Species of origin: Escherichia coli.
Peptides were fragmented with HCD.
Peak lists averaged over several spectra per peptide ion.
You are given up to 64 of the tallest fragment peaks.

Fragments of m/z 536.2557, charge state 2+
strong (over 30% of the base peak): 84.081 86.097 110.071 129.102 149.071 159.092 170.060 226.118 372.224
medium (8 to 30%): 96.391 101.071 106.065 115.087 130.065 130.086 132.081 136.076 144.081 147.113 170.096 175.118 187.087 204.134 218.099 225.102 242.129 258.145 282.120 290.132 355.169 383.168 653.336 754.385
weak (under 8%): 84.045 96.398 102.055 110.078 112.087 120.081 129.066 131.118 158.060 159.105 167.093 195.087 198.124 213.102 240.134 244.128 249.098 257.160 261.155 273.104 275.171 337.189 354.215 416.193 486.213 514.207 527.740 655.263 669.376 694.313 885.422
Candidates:
1. WMTSGHPQK - confident, 99%
Mods: none
Elemental formula: C47H70N14O13S
Calculated monoisotopic mass: 1070.4967 Da
Share of listed intensity explained: 47%
Backbone bonds with an ion: 6 of 8
Peaks accounted for: 84.045 (immonium Q-NH3) | 84.081 (immonium K-NH3) | 101.071 (immonium Q) | 110.071 (immonium H) | 129.102 (y1-H2O) | 130.086 (y1-NH3) | 147.113 (y1) | 159.092 (immonium W) | 257.160 (y2-H2O) | 258.145 (y2-NH3) | 275.171 (y2) | 282.120 (int(SGH)) | 290.132 (a2) | 354.215 (y3-H2O) | 372.224 (y3) | 383.168 (int(TSGH)) | 527.740 (precursor-NH3++) | 653.336 (y6) | 754.385 (y7) | 885.422 (y8)